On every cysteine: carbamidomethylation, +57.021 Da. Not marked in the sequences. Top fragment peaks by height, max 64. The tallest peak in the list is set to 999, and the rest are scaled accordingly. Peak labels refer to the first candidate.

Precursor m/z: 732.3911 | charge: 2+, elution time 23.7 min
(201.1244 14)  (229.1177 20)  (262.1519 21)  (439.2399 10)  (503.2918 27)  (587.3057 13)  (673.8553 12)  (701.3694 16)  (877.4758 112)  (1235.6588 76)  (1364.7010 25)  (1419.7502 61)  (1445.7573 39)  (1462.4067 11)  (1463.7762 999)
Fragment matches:
- y2 +SR, 262.1519
- y7, 877.4758
- y7^2+, 439.2399
- y8^2+ +K, 503.2918
- y10 +TE, 1235.6588
- y11 +E, 1364.7010
- b2 +VE, 229.1177
- b5 +TEK, 587.3057
- y11-18^2+, 673.8553
- a2, 201.1244
- parent, 1463.7762
Best hit: VETEKPYLIESR
Estimated confidence: 90%
PTMs: none
Formula: C65H106N16O22
Theoretical neutral mass: 1462.7668 Da
Precursor error: +0.6 ppm
Bonds covered: 5 of 11
Protein match: protein-glutamate O-methyltransferase (CCNA_03586, A0A0H3CBZ1)
Organism: Caulobacter vibrioides
Observed mass: 1462.768 Da
Order not fixed by the main ion series: T3-E4, P6-E10, S11-R12

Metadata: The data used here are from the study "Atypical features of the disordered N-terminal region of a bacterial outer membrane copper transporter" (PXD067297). organism=Caulobacter vibrioides NA1000. Periplasmic/OM extraction with Zwittergent, FASP digestion with trypsin or trypsin/Glu-C, nanoElute C18 column, timsTOF Pro PASEF, Mascot search. The sample: strain: NA1000; medium: PYE. Enzymatic digestion was performed using trypsin. The measurements were made on timsTOF Pro.